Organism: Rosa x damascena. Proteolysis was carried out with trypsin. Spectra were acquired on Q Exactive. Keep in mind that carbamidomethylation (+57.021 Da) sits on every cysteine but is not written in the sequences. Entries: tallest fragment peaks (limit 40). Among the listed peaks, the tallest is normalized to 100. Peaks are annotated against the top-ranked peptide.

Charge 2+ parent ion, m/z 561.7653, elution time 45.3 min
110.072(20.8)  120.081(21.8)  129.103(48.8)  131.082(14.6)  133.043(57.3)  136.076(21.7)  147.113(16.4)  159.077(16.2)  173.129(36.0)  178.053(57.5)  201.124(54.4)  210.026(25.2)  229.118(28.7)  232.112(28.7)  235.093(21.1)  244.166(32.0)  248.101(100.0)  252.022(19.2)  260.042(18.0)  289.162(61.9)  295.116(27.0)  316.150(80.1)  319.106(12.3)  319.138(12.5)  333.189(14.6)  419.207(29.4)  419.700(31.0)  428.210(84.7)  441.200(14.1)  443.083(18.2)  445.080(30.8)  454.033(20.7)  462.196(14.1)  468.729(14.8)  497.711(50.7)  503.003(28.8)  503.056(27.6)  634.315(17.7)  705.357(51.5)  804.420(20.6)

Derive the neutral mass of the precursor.
From (m/z − 1.00728) × 2 we get 1121.516 Da.

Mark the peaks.
133.043 = Imm-C(cam), 705.357 = y6, 129.103 = y1-H2O, 244.166 = y2, 120.081 = Imm-F, 804.420 = y7, 634.315 = y5, 147.113 = y1, 159.077 = b2, 131.082 = a2, 319.106 = b3

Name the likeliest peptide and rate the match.
SACVAFNEPK 0.99

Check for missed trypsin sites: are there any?
None present.